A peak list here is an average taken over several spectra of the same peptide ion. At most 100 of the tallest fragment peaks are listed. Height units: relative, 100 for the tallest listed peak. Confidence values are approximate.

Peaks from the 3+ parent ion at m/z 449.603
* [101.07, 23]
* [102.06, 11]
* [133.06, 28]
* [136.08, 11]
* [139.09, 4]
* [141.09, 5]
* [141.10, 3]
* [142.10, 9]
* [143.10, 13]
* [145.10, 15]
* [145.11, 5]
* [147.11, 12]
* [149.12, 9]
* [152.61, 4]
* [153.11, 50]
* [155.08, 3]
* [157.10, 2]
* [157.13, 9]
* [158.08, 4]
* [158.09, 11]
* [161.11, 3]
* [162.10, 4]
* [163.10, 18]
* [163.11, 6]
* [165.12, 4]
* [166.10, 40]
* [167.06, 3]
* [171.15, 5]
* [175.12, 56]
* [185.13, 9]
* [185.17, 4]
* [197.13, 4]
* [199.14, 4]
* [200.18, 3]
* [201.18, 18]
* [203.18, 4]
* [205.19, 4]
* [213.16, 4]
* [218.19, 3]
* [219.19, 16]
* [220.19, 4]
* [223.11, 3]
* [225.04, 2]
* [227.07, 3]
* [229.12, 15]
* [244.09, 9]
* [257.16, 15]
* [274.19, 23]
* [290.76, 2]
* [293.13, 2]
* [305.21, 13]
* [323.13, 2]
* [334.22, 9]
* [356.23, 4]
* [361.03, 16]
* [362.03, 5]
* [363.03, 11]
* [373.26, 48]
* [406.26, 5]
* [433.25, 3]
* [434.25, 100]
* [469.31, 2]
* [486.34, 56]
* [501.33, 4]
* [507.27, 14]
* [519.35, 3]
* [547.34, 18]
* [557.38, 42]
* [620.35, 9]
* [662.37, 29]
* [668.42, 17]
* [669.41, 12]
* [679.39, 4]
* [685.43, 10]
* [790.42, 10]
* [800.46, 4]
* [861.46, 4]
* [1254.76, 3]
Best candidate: (+304.21)-ELDQALVVR (confident)
Explained intensity: 58%; Bonds covered: 8 of 8
Annotated peaks: 101.07: immonium Q; 102.06: immonium E; 157.13: int. AL-28; 158.09: y1-17; 171.15: int. VV-28; 175.12: y1; 185.13: int. AL; 185.17: int. LV-28; 199.14: int. VV; 213.16: int. LV; 229.12: int. LD; 244.09: int. DQ; 257.16: y2-17; 274.19: y2; 305.21: cleaved tag; 356.23: y3-17; 373.26: y3; 406.26: a1; 434.25: b1; 469.31: y4-17; 486.34: y4; 519.35: a2; 547.34: b2; 557.38: y5; 662.37: b3; 668.42: y6-17; 685.43: y6; 790.42: b4; 800.46: y7; 861.46: b5

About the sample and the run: Sampled organism(s): Escherichia coli. The fragmentation method was HCD.